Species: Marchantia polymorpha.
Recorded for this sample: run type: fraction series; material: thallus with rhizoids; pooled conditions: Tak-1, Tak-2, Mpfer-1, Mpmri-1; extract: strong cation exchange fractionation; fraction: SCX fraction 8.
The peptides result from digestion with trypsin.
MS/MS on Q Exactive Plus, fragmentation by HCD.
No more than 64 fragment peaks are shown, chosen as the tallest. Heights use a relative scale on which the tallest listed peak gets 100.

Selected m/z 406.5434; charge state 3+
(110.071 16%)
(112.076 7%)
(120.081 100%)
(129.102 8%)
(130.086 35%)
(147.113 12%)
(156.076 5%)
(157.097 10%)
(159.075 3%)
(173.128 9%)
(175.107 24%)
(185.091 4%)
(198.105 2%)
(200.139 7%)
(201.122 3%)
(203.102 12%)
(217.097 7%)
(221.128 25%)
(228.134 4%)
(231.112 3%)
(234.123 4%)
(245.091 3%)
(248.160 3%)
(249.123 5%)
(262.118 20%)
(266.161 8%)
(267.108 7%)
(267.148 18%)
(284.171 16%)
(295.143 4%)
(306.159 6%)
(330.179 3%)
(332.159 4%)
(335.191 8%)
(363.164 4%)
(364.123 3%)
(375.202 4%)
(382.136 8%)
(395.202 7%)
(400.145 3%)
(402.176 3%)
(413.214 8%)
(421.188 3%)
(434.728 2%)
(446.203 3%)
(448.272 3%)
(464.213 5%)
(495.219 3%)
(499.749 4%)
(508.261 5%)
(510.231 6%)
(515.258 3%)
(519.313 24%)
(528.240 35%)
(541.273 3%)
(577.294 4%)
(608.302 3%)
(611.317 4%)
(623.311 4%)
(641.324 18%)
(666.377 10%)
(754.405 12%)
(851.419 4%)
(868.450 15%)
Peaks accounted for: 147.113 is y(1); 284.171 is y(2); 413.214 is y(3); 528.240 is y(4); 641.324 is y(5); 754.405 is y(6); 868.450 is y(7); 434.728 is y(7)++; 508.261 is y(8)++; 203.102 is b(2); 464.213 is b(4); 577.294 is b(5); 129.102 is y(1)-H2O; 130.086 is y(1)-NH3; 266.161 is y(2)-H2O; 267.148 is y(2)-NH3; 395.202 is y(3)-H2O; 198.105 is y(3)-H2O++; 510.231 is y(4)-H2O; 623.311 is y(5)-H2O; 851.419 is y(7)-NH3; 499.749 is y(8)-NH3++; 185.091 is b(2)-H2O; 332.159 is b(3)-H2O; 446.203 is b(4)-H2O; 175.107 is a(2); 200.139 is internal NL-CO; 221.128 is internal TF-CO; 228.134 is internal NL; 231.112 is internal TF-H2O; 234.123 is internal FN-CO; 249.123 is internal TF; 262.118 is internal FN; 267.108 is internal EH; 363.164 is internal TFN; 364.123 is internal DEH-H2O; 375.202 is internal FNL; 382.136 is internal DEH; 495.219 is internal LDEH; 110.071 is Imm-H; 120.081 is Imm-F
Candidates:
* TTFNLLDEHK: very strong
Modified residues: none | Calculated mass: 1216.6088 Da | Precursor mass error: -0.4 ppm | Matched intensity: 79% | Bond coverage: 8 of 9 | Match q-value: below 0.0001 | Source protein: Ion transport domain-containing protein (AXG93_509s1530, A0A176W9B8) | Residues the ladder does not order: none